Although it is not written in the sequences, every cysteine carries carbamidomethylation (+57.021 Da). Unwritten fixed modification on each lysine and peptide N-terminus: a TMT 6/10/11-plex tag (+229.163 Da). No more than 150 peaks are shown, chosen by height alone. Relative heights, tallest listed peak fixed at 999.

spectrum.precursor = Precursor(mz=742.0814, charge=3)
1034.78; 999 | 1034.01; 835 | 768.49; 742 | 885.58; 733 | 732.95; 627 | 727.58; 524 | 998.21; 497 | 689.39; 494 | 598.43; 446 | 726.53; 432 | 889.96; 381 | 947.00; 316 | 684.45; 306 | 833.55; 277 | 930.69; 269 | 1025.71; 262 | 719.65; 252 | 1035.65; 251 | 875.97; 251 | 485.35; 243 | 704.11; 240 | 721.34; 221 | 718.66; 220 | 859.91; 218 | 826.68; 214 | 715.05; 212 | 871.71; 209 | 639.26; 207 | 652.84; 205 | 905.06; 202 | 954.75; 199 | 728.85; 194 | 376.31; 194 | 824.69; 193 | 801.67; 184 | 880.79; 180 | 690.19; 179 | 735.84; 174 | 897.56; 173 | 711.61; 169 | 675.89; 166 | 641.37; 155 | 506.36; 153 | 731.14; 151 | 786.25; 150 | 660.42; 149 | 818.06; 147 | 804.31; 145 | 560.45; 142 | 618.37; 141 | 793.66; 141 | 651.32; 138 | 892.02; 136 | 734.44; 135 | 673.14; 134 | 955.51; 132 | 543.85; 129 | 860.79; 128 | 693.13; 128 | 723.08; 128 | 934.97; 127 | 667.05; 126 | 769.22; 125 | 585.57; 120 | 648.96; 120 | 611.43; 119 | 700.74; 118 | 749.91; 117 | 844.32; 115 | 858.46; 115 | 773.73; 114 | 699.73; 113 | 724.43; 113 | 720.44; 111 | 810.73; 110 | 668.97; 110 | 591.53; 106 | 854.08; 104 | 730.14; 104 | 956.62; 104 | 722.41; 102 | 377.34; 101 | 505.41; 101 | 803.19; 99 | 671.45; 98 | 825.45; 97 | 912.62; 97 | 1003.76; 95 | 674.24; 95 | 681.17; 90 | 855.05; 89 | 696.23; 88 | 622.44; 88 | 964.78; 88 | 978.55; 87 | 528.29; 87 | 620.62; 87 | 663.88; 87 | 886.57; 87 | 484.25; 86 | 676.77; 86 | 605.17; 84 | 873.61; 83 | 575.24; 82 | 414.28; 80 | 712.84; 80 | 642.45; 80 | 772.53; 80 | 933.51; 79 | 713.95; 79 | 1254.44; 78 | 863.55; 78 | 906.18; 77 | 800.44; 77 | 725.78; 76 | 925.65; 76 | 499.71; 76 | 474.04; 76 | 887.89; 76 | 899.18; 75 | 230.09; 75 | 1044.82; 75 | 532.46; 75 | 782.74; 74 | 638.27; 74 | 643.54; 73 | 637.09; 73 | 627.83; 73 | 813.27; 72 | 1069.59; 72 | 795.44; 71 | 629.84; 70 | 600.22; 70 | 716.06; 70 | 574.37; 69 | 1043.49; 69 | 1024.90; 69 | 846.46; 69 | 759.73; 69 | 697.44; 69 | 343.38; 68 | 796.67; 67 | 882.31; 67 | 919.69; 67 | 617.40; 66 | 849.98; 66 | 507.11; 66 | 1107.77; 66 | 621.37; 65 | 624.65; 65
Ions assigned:
b3: 574.37
b7++: 652.84
y6: 660.42
b4: 689.39
b4 isotope: 690.19
y10++: 704.11
b8++: 726.53
y11++: 768.49
b5-H2O: 800.44
b10++: 833.55
b11++: 889.96
y14++: 905.06
b12++: 947.00
b14++: 1025.71
Putative IDs:
- WGTDEEKFITILGTR - almost certain, 99%
Modifications: only the fixed ones | Elemental formula: C96[13C]8H164N22[15N]2O29 | Share of listed intensity explained: 17% | Bonds covered: 11 of 14 | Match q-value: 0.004 | From protein: Annexin A5 (Anxa5, P14668) | Protein's organism: Rattus norvegicus | Measured neutral mass: 2223.222 Da | Residues the ladder does not order: G2-T3, E6-K7, G13-T14

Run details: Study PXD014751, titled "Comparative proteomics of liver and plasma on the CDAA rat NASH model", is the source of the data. The sample material stems from Rattus norvegicus. Experimental condition: strain: Han Wistar (RjHan:WI); time: 12 weeks on diet; diet: CDAA and CSAA animals mixed in one TMT plex. The peptides result from digestion with trypsin. Note that the data were acquired on Orbitrap Fusion Lumos with CID fragmentation. Fragment tolerance: 0.5 m/z.